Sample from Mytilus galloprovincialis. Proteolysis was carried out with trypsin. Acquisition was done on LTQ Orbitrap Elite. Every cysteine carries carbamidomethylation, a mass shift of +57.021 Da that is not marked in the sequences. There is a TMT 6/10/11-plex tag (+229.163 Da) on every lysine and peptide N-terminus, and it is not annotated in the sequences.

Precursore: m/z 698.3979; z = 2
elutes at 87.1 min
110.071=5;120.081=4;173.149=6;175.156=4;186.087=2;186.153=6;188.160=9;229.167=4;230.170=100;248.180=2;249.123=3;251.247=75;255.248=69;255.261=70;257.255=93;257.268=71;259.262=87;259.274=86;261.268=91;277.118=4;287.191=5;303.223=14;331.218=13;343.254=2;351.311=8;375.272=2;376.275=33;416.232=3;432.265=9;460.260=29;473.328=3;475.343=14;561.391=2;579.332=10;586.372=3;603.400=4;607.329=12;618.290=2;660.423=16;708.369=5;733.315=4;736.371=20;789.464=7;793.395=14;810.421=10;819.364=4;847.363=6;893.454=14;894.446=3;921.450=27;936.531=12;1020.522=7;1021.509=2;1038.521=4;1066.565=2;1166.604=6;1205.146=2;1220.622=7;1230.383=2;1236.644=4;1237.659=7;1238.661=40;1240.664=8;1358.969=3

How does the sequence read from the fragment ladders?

The neutral mass is 1394.781 Da for the 2+ precursor at m/z 698.3979.

y series | from C-terminus | start H2O + H+ (19.018):
y1 376.275: +357.257 = K(+229.16)
y2 475.343: +99.068 = V
y3 603.400: +128.057 = Q
y4 660.423: +57.023 = G
y5 789.464: +129.041 = E
y6 936.531: +147.067 = F
Beyond the last y ion, up to the whole peptide (MH+): 459.26 = a gap that may be E + T, or M + V, after taking off the terminal +229.16 (this step gives no order)

Reading the b ions from the N-terminus, with a proton (1.007) as the start:
b1 331.218: +330.211 = T with the terminal +229.16
b2 460.260: +129.042 = E
b3 607.329: +147.069 = F
b4 736.371: +129.042 = E
b5 793.395: +57.024 = G
b6 921.450: +128.055 = Q
b7 1020.522: +99.072 = V
Beyond the last b ion, up to the whole peptide (MH+, less water): 357.26 = K(+229.16)

The sequence assigned to this spectrum is TEFEGQVK, and its computed mass is 1394.781 Da.

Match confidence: 99%
What each peak is: y1 (376.275); y2 (475.343); y3 (603.400); y4 (660.423); y5 (789.464); y6 (936.531); b1 (331.218); b2 (460.260); b3 (607.329); b4 (736.371); b5 (793.395); b6 (921.450); b7 (1020.522); y3-17 (586.372); a1 (303.223); a2 (432.265); a3 (579.332); a6 (893.454); imm F (120.081); whole tag (230.170)